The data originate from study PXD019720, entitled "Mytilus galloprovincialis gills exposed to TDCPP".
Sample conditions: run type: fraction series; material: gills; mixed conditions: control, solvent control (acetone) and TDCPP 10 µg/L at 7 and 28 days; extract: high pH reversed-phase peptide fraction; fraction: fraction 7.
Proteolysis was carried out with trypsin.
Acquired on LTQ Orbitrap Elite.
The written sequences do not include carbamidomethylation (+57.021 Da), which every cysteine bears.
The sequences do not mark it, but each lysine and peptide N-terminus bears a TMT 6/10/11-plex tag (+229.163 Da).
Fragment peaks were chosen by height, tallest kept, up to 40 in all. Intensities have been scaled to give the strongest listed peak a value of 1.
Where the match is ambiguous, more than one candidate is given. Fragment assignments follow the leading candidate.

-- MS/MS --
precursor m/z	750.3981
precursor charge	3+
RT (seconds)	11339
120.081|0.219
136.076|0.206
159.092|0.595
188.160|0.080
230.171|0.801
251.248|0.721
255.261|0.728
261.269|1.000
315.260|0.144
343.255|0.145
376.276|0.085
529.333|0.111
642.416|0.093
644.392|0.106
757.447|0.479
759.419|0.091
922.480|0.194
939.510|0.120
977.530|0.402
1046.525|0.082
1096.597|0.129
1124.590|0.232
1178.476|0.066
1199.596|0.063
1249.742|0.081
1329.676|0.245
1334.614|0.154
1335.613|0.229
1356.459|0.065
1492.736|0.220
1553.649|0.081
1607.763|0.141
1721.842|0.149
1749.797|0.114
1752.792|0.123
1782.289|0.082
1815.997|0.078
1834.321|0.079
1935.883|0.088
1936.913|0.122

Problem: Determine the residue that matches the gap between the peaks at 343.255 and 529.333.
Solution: The step is 186.078; tryptophan (W) has residue mass 186.079 and matches it.

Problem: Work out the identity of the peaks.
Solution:
ion	m/z
imm F	120.081
imm Y	136.076
imm W	159.092
cleaved tag	230.171
a1	315.260
b1	343.255
y1	376.276
b2	529.333
b3	642.416
y3-NH3	644.392
b4	757.447
y4-NH3	759.419
y5-NH3	922.480
y5	939.510
b6	977.530
a7	1096.597
b7	1124.590
y8	1329.676
y9	1492.736
y10	1607.763

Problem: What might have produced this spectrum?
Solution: LWLDYGFWYDREK, 0.99

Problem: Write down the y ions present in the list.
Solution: y1, y5, y8, y9 and y10.